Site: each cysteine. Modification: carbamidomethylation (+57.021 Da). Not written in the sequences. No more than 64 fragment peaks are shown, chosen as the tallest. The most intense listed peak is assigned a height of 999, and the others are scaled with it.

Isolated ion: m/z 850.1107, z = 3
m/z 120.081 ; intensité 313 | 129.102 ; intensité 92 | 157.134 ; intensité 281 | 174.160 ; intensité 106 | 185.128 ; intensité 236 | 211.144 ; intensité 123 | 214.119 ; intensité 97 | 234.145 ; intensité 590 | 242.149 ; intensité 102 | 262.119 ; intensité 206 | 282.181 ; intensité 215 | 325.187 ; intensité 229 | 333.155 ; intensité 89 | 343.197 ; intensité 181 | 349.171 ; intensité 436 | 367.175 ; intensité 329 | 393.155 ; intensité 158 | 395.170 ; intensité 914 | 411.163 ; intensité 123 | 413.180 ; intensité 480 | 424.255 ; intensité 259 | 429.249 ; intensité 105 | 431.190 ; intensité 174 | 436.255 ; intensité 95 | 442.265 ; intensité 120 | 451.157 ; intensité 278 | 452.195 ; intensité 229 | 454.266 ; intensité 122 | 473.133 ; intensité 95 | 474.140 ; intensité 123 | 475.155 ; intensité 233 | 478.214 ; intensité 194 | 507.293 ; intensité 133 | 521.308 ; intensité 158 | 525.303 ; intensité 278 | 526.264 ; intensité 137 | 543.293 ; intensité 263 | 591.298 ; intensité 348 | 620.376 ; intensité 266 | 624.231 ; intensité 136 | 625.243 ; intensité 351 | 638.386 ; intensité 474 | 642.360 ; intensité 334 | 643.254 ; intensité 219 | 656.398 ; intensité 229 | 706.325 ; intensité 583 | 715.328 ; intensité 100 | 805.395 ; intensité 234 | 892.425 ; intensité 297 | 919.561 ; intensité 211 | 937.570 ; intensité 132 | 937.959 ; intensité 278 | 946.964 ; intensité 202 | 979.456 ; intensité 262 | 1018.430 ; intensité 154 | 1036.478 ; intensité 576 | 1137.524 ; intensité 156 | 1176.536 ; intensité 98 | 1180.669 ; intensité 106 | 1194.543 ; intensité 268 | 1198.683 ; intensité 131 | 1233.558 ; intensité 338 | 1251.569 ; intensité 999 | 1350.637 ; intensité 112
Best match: ALGTVTLPLAFNVGGTGSSVDLEDSK (near certain)
PTMs: none
Mass error: +1.4 ppm
Share of listed intensity explained: 68%
Bonds covered: 19 of 25
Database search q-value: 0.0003
Peak annotations: [(1251.569, "y13"), (234.145, "y2"), (706.325, "y6"), (1036.478, "y10"), (638.386, "b7-H2O"), (349.171, "y3"), (591.298, "y5"), (1233.558, "y13-H2O"), (642.360, "int. PLAFNV"), (120.081, "immonium F"), (892.425, "y8"), (157.134, "a2"), (525.303, "b6-H2O"), (937.959, "y19-H2O++"), (1194.543, "y12"), (543.293, "int. PLAFN"), (979.456, "y9"), (424.255, "b5-H2O"), (185.128, "b2"), (805.395, "y7"), (325.187, "b4-H2O"), (656.398, "b7"), (282.181, "int. PLA"), (919.561, "b10-H2O"), (262.119, "int. FN"), (946.964, "y19++"), (478.214, "y4"), (343.197, "b4"), (1137.524, "y11"), (937.570, "b10"), (1198.683, "b12"), (211.144, "int. LP"), (442.265, "b5"), (1350.637, "y14"), (1180.669, "b12-H2O"), (429.249, "int. PLAF"), (242.149, "b3"), (1176.536, "y12-H2O"), (214.119, "int. NV"), (129.102, "y1-H2O"), (333.155, "int. AFN")]

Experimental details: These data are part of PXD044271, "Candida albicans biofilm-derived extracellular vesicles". This sample is of Candida albicans origin. Recorded for this sample: strain: SC5314; material: biofilm-derived extracellular vesicles; medium: RPMI 1640 with HEPES; time: 48 h biofilm growth. Protease for the digest: trypsin. Instrument | Q Exactive HF.